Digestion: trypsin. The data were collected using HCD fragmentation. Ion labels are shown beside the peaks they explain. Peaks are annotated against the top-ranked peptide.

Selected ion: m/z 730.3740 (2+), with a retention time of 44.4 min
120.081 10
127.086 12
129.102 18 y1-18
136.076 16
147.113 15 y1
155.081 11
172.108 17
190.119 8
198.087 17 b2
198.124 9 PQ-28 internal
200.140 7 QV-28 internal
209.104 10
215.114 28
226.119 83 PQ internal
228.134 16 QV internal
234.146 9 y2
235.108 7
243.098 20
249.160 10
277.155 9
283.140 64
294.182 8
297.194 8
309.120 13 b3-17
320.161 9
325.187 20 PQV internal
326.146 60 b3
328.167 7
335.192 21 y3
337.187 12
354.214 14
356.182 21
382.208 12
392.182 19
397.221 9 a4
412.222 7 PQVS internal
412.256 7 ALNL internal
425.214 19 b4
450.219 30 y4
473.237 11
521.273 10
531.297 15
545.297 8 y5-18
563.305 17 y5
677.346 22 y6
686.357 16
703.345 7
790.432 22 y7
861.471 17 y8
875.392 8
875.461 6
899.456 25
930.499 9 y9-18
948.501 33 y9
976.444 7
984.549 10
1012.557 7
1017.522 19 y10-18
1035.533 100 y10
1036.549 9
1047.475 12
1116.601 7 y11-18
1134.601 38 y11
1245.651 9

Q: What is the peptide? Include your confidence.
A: (carb)-GPQVSSALNLDTSK
Assignment confidence: 0.99